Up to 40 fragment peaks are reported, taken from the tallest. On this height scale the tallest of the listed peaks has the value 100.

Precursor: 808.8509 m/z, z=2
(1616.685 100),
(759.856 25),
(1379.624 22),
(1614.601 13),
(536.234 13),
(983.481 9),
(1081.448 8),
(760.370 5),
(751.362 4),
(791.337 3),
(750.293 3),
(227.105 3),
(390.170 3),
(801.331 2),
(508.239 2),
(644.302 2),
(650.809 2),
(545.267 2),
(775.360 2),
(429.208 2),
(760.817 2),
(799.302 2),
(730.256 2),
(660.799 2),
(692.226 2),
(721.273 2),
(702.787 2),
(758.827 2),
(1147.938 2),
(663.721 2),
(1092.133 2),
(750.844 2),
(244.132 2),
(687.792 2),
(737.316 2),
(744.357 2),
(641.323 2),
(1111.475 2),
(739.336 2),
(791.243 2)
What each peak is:
  1081.45 y10
  244.13 b2 +DK
  536.23 b4 +YE
  775.36 b7 +PAA
  429.21 y4-H2O
  744.36 y7-H3PO4
  983.48 y10-H3PO4
  227.11 b2-NH3
  390.17 b3-NH3
  508.24 a4
  759.86 p-H3PO4(2+)
  1616.69 p
Leading candidate: DKYEPAAVS(+79.97)EQGDK
Assignment confidence: toss-up
Neutral mass: 1615.687 Da

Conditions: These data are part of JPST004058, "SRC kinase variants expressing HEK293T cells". The sample was sourced from Homo sapiens. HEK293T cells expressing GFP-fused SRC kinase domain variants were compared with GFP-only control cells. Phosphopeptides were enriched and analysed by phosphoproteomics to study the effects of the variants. Sample conditions: strain: HEK293T; material: cell lysate; extract: TiO2 phosphopeptide enrichment. Digest: trypsin.